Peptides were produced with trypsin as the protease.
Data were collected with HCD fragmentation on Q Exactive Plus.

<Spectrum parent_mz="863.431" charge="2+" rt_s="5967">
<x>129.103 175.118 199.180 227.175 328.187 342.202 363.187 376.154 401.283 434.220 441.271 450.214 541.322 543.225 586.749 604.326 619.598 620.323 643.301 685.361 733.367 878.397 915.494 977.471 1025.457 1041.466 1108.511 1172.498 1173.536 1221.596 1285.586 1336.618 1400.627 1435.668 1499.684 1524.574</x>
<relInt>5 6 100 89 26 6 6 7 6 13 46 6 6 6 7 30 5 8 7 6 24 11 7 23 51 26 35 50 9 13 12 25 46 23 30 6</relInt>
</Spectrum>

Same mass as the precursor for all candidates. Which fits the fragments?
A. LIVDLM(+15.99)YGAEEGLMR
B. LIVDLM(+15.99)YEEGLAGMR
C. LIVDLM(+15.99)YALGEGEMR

B
In terms of matched b and y ions, the counts are 10 for A, 14 for B and 10 for C.

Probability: 98%
Explained peaks: y1 (175.118) | a2 (199.180) | b2 (227.175) | int. IVD (328.187) | y3 (363.187) | int. DLM(+15.99) (376.154) | y4 (434.220) | b4 (441.271) | y10++ (586.749) | y6 (604.326) | y11++ (643.301) | y7 (733.367) | y9 (1025.457) | y10-CH4SO (1108.511) | y10 (1172.498) | y11-CH4SO (1221.596) | y11 (1285.586) | y12-CH4SO (1336.618) | y12 (1400.627) | y13 (1499.684)